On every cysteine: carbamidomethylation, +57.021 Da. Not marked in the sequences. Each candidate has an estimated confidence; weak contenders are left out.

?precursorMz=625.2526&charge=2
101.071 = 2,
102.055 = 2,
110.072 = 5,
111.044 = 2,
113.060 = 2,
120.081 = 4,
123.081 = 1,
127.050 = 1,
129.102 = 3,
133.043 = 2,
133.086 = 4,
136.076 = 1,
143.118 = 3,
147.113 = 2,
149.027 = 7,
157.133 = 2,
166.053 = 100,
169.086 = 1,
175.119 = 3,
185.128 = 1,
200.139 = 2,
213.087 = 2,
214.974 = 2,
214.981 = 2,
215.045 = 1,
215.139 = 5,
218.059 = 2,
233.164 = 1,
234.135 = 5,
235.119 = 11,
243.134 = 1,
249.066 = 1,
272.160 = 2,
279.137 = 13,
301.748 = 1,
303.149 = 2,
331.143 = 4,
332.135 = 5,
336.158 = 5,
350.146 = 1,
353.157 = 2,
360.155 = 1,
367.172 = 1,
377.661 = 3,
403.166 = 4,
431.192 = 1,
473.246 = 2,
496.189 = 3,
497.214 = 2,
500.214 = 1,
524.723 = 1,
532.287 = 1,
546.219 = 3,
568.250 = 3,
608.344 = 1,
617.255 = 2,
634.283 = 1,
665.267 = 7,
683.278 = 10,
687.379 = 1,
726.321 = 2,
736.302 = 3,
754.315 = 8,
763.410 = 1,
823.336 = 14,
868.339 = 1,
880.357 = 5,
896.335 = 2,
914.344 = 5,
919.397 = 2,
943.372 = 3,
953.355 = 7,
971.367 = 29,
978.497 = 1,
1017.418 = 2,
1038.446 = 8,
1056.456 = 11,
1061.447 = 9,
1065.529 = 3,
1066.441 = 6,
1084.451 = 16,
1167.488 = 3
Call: HPDFADACGLM(+15.99) (firm, 99%)
Modified residues: oxidation on M11
Matched intensity: 71%
Backbone bonds with an ion: 9 of 10
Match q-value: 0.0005
Protein match: Dynamin-1-like protein (DNM1L, O00429)
Organism: Homo sapiens
Neutral mass: 1248.491 Da
Ions assigned: {"102.055": "y1-CH4SO", "110.072": "immonium H", "120.081": "immonium F", "133.043": "immonium C(cam)", "166.053": "y1", "213.087": "internal PD", "215.139": "y2-CH4SO", "218.059": "internal CG", "235.119": "b2", "272.160": "y3-CH4SO", "279.137": "y2", "331.143": "internal CGL", "332.135": "b3-H2O", "336.158": "y3", "350.146": "b3", "360.155": "internal PDF", "377.661": "b7++", "431.192": "internal PDFA", "496.189": "y4", "497.214": "b4", "546.219": "internal PDFAD", "568.250": "b5", "617.255": "internal PDFADA", "665.267": "b6-H2O", "683.278": "b6", "726.321": "a7", "736.302": "b7-H2O", "754.315": "b7", "896.335": "b8-H2O", "914.344": "b8", "943.372": "a9", "953.355": "b9-H2O", "971.367": "b9", "1056.456": "a10", "1066.441": "b10-H2O", "1084.451": "b10"}

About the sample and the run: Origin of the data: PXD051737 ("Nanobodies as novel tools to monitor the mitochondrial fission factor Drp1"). Source organism: Homo sapiens. Sample details: strain: U2OS; material: cell lysate pull-down (bound fraction); extract: nanotrap immunoprecipitation. enzyme=trypsin. MS instrument: Q Exactive HF. Peaks come from MaxQuant's processed lists, in which most multiply charged fragments are given as 1+.